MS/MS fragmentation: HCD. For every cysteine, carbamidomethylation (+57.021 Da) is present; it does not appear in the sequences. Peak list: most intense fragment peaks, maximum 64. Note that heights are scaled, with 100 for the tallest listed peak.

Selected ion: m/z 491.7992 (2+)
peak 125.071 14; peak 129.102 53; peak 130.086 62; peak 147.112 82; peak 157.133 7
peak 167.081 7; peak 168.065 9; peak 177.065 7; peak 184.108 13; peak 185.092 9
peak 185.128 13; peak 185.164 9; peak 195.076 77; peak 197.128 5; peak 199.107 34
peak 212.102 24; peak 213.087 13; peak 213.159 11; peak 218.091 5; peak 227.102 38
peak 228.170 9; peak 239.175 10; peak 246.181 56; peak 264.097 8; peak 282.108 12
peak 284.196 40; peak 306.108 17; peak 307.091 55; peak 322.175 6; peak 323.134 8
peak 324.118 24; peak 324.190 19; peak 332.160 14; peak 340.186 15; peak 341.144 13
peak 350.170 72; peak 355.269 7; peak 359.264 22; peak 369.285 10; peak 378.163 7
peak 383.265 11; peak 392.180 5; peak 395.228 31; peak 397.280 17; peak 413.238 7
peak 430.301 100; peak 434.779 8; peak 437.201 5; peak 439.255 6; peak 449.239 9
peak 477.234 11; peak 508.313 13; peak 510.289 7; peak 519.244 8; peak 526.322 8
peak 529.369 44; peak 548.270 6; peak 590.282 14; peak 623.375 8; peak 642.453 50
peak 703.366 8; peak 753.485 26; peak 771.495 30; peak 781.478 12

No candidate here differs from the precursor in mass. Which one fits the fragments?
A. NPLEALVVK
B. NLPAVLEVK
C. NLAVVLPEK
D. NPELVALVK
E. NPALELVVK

Selected: D, NPELVALVK. Matched b and y ions stand at 6 for A, 3 for B, 2 for C, 10 for D and 5 for E.

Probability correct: 0.99
Annotation: y1-18 129.102, y1-17 130.086, y1 147.112, int. AL-28 157.133, a2 184.108, int. AL 185.128, int. LV-28 185.164, b2-17 195.076, int. PE-28 199.107, b2 212.102, int. LV 213.159, int. PE 227.102, y2-18 228.170, y2 246.181, int. LVA 284.196, int. PEL-18 322.175, b3-18 323.134, b3-17 324.118, int. PEL 340.186, b3 341.144, y3 359.264, int. VALV 383.265, int. LVAL 397.280, int. ELVA 413.238, y4 430.301, y8^2 434.779, b4-17 437.201, int. PELV 439.255, int. PELVA 510.289, y5 529.369, int. PELVAL 623.375, y6 642.453, y7-18 753.485, y7 771.495